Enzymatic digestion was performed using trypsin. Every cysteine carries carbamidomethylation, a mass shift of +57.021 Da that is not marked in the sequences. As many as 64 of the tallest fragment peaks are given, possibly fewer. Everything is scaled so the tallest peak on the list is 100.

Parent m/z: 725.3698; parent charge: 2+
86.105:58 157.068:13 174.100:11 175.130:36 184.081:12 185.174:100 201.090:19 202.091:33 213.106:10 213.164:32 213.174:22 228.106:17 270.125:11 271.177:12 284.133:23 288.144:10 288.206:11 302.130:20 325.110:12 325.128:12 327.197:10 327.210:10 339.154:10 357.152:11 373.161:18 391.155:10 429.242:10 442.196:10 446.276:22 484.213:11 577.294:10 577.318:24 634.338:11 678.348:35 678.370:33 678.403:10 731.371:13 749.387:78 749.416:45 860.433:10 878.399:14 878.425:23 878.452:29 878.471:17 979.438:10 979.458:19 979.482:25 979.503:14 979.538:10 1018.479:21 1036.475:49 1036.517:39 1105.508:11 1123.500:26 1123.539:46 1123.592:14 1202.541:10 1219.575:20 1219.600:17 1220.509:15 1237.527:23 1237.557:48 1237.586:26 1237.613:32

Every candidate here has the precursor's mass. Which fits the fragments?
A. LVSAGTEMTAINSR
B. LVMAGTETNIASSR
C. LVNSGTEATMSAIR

C = LVNSGTEATMSAIR. Count of matched b and y ions: 2 for A, 2 for B and 12 for C.

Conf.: 99%
Peak labels: {"y7+": 749.387, "y11+": 1123.539, "y10+": 1036.517, "y6+": 678.370, "b2+": 213.164, "y8+": 878.452, "y12+": 1237.586, "y9+": 979.482, "y5+": 577.318, "y4+": 446.276, "y10-H2O+": 1018.479, "y12-H2O+": 1219.575, "y2-NH3+": 271.177, "y2+": 288.206, "b3+": 327.197, "y4-NH3+": 429.242, "y8-H2O+": 860.433}